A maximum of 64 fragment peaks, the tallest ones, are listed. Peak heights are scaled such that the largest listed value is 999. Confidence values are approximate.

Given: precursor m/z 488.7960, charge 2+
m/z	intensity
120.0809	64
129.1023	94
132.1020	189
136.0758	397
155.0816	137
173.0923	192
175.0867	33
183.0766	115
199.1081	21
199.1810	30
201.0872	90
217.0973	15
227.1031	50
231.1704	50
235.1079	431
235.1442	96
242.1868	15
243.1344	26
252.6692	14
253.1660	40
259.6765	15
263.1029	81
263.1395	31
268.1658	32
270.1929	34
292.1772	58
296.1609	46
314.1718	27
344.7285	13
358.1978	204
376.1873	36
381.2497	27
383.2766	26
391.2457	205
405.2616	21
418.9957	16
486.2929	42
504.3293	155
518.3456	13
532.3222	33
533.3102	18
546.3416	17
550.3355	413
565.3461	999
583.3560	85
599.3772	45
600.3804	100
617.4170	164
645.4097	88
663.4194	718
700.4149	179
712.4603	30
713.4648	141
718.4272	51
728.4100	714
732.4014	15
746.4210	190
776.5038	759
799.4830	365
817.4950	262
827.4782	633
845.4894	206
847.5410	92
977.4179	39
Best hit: EALLRYVL (99%)
Elemental formula: C46H77N11O12
Calculated monoisotopic mass: 975.5753 Da
Precursor mass error: +2.2 ppm
Backbone bonds with an ion: 7 of 7
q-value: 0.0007
Organism: Homo sapiens
Neutral mass: 975.577 Da
Order not fixed by the main ion series: none
Fragment ions: b5-H2O = 565.3461, y6 = 776.5038, y5 = 663.4194, b6-H2O = 728.4100, b7-H2O = 827.4782, y4 = 550.3355, Imm-Y = 136.0758, a7 = 817.4950, b7 = 845.4894, a2 = 173.0923, b6 = 746.4210, y1 = 132.1020, b2-H2O = 183.0766, YV-CO internal = 235.1442, y7 = 847.5410, b2 = 201.0872, b5 = 583.3560, a6 = 718.4272, y2 = 231.1704, b3-H2O = 296.1609, LR internal = 270.1929, y4-H2O = 532.3222, YV internal = 263.1395, b3 = 314.1718, LLR internal = 383.2766, y4-NH3 = 533.3102, LLRY internal = 546.3416

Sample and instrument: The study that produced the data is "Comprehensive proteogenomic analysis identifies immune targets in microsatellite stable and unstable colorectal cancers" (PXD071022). Organism(s): Homo sapiens. Conditions of this sample: material: primary tumor tissue (colon); clinical group: colorectal adenocarcinoma; extract: HLA class I peptides (W6/32 immunoprecipitation). Note that the peptides were measured with no protease digestion. For these measurements the instrument was Orbitrap Ascend.